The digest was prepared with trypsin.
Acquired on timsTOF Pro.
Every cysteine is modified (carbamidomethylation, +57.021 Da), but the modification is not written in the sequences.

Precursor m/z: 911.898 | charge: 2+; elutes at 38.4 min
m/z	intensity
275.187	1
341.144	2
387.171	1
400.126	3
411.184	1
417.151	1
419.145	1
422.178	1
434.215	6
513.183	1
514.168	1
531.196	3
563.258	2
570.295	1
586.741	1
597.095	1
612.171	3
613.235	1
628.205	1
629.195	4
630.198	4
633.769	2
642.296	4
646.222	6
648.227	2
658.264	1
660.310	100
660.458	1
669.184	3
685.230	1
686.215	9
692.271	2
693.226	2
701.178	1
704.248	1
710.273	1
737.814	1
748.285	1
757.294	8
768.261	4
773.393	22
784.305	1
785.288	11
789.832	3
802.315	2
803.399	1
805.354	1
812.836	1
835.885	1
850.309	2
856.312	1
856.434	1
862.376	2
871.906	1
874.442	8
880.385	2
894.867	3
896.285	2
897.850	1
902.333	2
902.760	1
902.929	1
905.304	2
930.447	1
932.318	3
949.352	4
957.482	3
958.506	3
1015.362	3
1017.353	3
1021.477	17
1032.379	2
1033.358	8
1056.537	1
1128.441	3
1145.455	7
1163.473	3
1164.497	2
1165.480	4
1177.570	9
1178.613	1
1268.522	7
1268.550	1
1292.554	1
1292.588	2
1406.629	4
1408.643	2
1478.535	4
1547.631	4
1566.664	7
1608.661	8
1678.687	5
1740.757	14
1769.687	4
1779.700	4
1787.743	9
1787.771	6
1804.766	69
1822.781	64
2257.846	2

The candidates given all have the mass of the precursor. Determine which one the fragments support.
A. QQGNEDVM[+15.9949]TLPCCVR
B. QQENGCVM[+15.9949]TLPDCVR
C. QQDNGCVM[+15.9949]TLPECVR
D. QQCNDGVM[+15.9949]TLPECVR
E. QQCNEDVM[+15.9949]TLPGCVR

QQCNDGVM[+15.9949]TLPECVR, labeled D.

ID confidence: high
Marked peaks:
400.126,b3-NH3
417.151,b3
434.215,y3
513.183,b4-H2O
514.168,b4-NH3
531.196,b4
563.258,y4
628.205,b5-H2O
629.195,b5-NH3
642.296,y5-H2O
646.222,b5
660.310,y5
685.230,b6-H2O
686.215,b6-NH3
773.393,y6
784.305,b7-H2O
785.288,b7-NH3
802.315,b7
856.434,y7-H2O
874.442,y7
932.318,b8-NH3
949.352,b8
957.482,y8-CH4SO
1021.477,y8
1032.379,b9-H2O
1033.358,b9-NH3
1145.455,b10-H2O
1163.473,b10
1177.570,y10
1292.588,y11
1406.629,y12
1566.664,y13
1822.781,p